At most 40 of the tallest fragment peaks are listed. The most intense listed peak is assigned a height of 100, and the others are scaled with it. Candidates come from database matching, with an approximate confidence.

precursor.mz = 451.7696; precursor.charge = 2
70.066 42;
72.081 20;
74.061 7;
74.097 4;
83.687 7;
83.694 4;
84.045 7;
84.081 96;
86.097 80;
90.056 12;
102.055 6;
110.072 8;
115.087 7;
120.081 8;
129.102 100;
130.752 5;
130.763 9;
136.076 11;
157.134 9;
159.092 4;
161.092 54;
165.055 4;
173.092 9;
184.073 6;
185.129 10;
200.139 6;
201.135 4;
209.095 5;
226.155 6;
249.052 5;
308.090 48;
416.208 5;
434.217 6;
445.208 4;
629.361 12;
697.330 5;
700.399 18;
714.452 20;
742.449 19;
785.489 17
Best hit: KAKETALAA
ID confidence: 99%
Other contenders: n/a
Precursor mass error: +1.5 ppm
Matched intensity: 45%
Backbone bonds with an ion: 4 of 8
Species: Homo sapiens
Precursor neutral mass: 901.525 Da
Order not fixed by the main ion series: K1-A2, K3-A6
Peak assignments: Imm-K-NH3 84.081; Imm-L/I 86.097; y2+ 161.092; a7+ 714.452; b7+ 742.449; y1+ 90.056; b6+ 629.361; Imm-T 74.061; Imm-E-H2O 84.045; b2+ 200.139; Imm-E 102.055

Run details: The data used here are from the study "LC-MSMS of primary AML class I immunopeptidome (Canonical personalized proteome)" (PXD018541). Biological source: Homo sapiens. Sample details: material: leukemic blasts; clinical group: acute myeloid leukemia; extract: MHC class I peptides. The spectra come from peptides that were not subjected to protease digestion. Source instrument: Q Exactive HF.